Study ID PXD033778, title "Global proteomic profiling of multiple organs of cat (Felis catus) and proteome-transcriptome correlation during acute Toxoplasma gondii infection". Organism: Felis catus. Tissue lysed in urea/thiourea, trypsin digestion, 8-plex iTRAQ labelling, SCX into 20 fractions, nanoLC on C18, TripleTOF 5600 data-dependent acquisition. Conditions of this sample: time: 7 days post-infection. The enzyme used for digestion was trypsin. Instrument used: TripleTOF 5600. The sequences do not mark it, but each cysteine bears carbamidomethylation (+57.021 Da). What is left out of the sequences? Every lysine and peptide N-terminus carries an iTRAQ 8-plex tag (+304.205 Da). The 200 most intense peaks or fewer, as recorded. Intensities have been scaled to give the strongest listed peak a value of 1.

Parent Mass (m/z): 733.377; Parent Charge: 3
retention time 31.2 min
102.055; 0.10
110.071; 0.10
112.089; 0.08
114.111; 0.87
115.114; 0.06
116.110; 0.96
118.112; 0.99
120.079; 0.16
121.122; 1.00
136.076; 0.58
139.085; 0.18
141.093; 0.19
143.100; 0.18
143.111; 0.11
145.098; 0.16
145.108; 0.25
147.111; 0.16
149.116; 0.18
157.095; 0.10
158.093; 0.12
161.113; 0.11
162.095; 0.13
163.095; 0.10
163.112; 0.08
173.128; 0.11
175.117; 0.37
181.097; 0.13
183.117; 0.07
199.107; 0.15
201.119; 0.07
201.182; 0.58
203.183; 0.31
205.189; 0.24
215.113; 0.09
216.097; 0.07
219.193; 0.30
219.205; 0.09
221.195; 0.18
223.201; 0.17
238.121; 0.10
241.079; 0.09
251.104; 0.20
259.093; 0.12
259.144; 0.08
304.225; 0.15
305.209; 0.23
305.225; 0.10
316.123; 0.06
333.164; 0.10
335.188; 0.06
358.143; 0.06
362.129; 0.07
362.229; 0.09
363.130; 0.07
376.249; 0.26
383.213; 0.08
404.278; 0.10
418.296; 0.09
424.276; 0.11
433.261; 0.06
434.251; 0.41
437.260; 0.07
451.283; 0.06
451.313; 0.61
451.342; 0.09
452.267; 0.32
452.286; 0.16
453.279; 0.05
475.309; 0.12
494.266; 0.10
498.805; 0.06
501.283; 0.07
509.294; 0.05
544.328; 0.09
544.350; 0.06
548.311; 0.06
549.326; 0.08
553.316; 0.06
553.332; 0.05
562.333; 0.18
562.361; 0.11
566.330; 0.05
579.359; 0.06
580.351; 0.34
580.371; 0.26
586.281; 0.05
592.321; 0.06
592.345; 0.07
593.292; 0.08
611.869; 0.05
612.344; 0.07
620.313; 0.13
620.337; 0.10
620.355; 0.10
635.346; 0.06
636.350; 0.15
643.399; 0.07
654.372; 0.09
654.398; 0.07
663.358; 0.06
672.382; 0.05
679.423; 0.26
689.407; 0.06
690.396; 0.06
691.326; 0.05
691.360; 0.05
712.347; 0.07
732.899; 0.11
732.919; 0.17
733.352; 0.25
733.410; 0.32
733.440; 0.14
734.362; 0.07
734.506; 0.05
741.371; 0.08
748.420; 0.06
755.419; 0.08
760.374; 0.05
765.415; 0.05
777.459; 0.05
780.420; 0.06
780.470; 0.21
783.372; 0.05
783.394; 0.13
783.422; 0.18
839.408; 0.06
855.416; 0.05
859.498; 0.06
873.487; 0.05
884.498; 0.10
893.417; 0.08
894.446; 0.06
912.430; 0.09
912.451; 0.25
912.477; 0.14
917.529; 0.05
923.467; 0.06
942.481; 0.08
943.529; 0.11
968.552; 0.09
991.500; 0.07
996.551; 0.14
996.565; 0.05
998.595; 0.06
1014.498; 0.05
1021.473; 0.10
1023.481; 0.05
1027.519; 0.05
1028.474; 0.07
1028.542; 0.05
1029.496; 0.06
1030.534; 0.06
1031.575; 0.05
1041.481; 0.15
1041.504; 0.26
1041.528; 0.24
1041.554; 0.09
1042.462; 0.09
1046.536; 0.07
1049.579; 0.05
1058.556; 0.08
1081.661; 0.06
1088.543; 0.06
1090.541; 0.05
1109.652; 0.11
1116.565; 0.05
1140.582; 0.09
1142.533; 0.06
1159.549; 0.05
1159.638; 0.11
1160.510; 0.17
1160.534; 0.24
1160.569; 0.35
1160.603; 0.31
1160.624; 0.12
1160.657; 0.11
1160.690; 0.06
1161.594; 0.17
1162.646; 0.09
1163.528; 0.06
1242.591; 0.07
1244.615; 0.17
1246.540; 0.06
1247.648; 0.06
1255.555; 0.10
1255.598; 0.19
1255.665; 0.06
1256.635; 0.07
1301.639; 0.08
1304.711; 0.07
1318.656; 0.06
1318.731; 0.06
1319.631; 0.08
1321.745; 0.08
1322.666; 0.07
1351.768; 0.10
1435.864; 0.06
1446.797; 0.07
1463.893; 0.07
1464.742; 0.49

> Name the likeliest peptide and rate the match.
FTTEEEVDYTVEK (prob. 0.99)

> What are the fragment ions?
[(451.313, "y1+"), (580.371, "y2+"), (679.423, "y3+"), (780.470, "y4+"), (943.529, "y5+"), (1058.556, "y6+"), (452.286, "b1+"), (553.332, "b2+"), (654.372, "b3+"), (783.422, "b4+"), (912.451, "b5+"), (1041.504, "b6+"), (1140.582, "b7+"), (1255.598, "b8+"), (562.361, "y2-H2O+"), (1041.528, "y6-NH3+"), (636.350, "b3-H2O+"), (765.415, "b4-H2O+"), (894.446, "b5-H2O+"), (1023.481, "b6-H2O+"), (424.276, "a1+"), (755.419, "a4+"), (102.055, "immonium E"), (136.076, "immonium Y"), (305.209, "intact tag"), (114.111, "reporter ion"), (115.114, "reporter ion"), (116.110, "reporter ion"), (118.112, "reporter ion"), (121.122, "reporter ion")]

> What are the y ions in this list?
y1, y2, y3, y4, y5 and y6.